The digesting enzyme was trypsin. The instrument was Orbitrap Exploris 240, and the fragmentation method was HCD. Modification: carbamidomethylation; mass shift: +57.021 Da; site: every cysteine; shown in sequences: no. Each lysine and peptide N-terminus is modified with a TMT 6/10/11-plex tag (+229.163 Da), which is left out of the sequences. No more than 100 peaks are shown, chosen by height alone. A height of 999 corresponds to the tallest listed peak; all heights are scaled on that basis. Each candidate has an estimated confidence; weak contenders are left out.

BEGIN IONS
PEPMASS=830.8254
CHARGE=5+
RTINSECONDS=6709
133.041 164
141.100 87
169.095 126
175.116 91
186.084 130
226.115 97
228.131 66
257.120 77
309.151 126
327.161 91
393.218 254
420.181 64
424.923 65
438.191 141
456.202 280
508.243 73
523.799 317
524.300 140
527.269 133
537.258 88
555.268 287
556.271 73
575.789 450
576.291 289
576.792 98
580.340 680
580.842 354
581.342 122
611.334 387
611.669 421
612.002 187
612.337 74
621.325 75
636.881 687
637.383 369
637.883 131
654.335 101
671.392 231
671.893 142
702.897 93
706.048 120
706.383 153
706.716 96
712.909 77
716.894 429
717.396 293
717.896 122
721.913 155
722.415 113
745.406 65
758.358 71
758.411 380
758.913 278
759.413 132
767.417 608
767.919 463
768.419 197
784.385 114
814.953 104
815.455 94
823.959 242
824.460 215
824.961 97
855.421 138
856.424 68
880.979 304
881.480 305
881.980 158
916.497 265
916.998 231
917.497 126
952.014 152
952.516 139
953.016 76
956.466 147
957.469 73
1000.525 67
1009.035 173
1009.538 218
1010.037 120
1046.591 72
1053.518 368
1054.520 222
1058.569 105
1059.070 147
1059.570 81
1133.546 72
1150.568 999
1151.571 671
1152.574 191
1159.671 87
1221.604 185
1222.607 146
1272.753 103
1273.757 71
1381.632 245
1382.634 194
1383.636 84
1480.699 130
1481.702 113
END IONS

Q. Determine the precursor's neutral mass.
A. 4149.091 Da, the result of (m/z minus 1.00728) times 5.

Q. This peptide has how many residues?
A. 34 amino acid residues.

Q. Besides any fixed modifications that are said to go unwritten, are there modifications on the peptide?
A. Nope.

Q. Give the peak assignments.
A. 133.041 is immonium C(cam), 141.100 is int(PA-CO), 169.095 is int(PA), 175.116 is y1, 186.084 is int(NA), 226.115 is int(PAG), 228.131 is int(LN), 257.120 is int(NAA), 327.161 is int(PAGT), 393.218 is y3, 456.202 is int(PAGTE), 508.243 is y4, 523.799 is b5++, 524.300 is b5++ M+1, 555.268 is int(PAGTEV), 556.271 is int(PAGTEV) M+1, 575.789 is y10++, 576.291 is y10++ M+1, 576.792 is y10++ M+2, 580.340 is b6++, 580.842 is b6++ M+1, 581.342 is b6++ M+2, 621.325 is y5, 636.881 is b7++, 637.383 is b7++ M+1, 637.883 is b7++ M+2, 716.894 is b8++, 717.396 is b8++ M+1, 717.896 is b8++ M+2, 758.411 is b9-H2O++, 758.913 is b9-H2O++ M+1, 759.413 is b9-H2O++ M+2, 767.417 is b9++, 767.919 is b9++ M+1, 768.419 is b9++ M+2, 784.385 is y6, 814.953 is b10-H2O++, 815.455 is b10-H2O++ M+1, 823.959 is b10++, 824.460 is b10++ M+1, 824.961 is b10++ M+2, 855.421 is y7, 856.424 is y7 M+1, 880.979 is b11++, 881.480 is b11++ M+1, 881.980 is b11++ M+2, 916.497 is b12++, 916.998 is b12++ M+1, 917.497 is b12++ M+2, 952.014 is b13++, 952.516 is b13++ M+1, 953.016 is b13++ M+2, 956.466 is y8, 957.469 is y8 M+1, 1000.525 is b14-NH3++, 1009.035 is b14++, 1009.538 is b14++ M+1, 1010.037 is b14++ M+2, 1046.591 is b5, 1053.518 is y9, 1054.520 is y9 M+1, 1058.569 is b15++, 1059.070 is b15++ M+1, 1059.570 is b15++ M+2, 1133.546 is y10-NH3, 1150.568 is y10, 1151.571 is y10 M+1, 1152.574 is y10 M+2, 1159.671 is b6, 1221.604 is y11, 1222.607 is y11 M+1, 1272.753 is b7, 1273.757 is b7 M+1, 1381.632 is y12, 1382.634 is y12 M+1, 1383.636 is y12 M+2, 1480.699 is y13, 1481.702 is y13 M+1

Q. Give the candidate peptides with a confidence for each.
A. KCLGELICTLNAANVPAGTEVVCAPPTAYIDFAR
Confidence: very strong, 99%